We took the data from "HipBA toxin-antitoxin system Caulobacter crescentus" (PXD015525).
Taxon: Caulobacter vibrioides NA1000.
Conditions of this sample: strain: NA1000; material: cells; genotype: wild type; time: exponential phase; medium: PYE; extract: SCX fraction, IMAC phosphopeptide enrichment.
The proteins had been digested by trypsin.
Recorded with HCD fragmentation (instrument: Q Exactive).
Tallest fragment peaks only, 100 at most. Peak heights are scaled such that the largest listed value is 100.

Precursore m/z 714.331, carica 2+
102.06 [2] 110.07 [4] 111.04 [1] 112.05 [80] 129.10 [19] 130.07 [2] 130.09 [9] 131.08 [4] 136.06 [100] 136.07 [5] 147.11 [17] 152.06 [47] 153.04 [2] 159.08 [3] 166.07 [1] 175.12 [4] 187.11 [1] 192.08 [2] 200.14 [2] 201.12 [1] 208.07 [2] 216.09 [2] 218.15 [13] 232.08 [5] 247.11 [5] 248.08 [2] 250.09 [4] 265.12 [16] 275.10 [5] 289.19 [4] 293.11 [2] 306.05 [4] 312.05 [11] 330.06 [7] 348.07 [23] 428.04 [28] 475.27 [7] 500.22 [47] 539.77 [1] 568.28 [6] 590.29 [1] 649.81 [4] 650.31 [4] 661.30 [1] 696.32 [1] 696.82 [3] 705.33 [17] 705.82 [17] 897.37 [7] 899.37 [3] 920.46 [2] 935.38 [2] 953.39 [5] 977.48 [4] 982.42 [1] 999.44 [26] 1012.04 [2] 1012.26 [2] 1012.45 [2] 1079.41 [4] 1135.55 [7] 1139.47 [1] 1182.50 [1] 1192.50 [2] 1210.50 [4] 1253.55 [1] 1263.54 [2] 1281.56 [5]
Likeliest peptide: EYGTGSSRDWAAK 99%
PTMs: none
Chemical formula: C61H90N18O22
Monoisotopic mass: 1426.6477 Da
Intensity explained: 30%
Protein: Aconitate hydratase (acnA, A0A0H3CE29)
Position in protein: 773-785
Species: Caulobacter vibrioides
Neutral mass: 1426.647 Da
Order taken from the database: S6-R8
Ions assigned:
y1+: 147.11
y2+: 218.15
y3+: 289.19
y4+: 475.27
y5+: 590.29
y8+: 920.46
y9+: 977.48
y10++: 539.77
y11+: 1135.55
y11++: 568.28
y12++: 649.81
b2+: 293.11
b9+: 953.39
b10+: 1139.47
b11+: 1210.50
b12+: 1281.56
y1-H2O+: 129.10
y1-NH3+: 130.09
y2-H2O+: 200.14
y2-NH3+: 201.12
b2-H2O+: 275.10
b9-H2O+: 935.38
b11-H2O+: 1192.50
b12-H2O+: 1263.54
a1+: 102.06
a2+: 265.12
a12+: 1253.55
p-H2O++: 705.33
p-NH3++: 705.82
Imm-Y: 136.07
y12++ iso1: 650.31